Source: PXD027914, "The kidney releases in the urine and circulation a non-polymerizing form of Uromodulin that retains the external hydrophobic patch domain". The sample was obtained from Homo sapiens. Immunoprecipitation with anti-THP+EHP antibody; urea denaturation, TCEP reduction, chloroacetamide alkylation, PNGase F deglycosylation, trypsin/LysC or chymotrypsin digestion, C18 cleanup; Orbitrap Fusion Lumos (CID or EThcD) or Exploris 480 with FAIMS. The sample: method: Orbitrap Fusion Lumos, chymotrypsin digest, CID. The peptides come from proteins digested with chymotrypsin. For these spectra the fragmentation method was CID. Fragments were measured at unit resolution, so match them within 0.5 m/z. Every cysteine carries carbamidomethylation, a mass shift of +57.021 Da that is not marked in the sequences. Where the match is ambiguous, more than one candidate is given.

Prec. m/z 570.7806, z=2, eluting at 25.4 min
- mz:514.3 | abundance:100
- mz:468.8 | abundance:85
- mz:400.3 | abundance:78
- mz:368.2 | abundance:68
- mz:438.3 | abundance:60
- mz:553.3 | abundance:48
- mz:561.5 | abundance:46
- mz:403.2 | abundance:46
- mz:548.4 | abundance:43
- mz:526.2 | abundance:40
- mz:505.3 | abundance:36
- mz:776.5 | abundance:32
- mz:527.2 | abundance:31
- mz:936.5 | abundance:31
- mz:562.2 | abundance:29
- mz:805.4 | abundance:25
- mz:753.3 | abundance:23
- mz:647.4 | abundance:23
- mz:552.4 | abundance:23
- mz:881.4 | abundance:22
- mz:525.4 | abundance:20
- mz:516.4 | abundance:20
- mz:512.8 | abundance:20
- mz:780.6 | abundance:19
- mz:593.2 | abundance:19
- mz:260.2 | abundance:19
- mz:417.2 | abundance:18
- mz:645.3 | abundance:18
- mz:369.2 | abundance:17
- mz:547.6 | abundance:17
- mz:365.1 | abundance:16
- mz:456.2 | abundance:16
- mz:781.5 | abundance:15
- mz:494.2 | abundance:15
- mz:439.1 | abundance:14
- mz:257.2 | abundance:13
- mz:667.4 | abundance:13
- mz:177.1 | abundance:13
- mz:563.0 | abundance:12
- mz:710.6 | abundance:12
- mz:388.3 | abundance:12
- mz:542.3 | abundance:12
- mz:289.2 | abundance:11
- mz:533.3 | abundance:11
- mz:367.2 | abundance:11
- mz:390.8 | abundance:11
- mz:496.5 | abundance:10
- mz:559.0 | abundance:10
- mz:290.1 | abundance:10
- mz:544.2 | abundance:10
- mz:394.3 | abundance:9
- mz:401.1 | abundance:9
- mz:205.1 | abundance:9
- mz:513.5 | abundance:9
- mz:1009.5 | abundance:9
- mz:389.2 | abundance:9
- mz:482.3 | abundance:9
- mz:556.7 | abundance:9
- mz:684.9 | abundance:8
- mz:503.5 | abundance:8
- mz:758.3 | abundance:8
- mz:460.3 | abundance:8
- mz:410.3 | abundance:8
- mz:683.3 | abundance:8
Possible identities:
* GFCEVCKKL, probability 99%
Mods: only the fixed ones
Formula: C49H81N13O14S2
Calculated mass: 1139.5467 Da
Precursor error: -0.1 ppm
Bond coverage: 8 of 8
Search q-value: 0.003
From protein: Prosaposin (PSAP, P07602)
Residues: 407-415
Protein's organism: Homo sapiens
Precursor neutral mass: 1139.547 Da
Order not fixed by the main ion series: none
Identified fragments:
m/z 177.1: a2
m/z 205.1: b2
m/z 260.2: y2
m/z 365.1: b3
m/z 388.3: y3
m/z 468.8: y7^2+
m/z 494.2: b4
m/z 505.3: b8^2+
m/z 542.3: y8^2+
m/z 548.4: y4
m/z 561.5: precursor-H2O^2+
m/z 593.2: b5
m/z 647.4: y5
m/z 753.3: b6
m/z 776.5: y6
m/z 881.4: b7
m/z 936.5: y7
m/z 1009.5: b8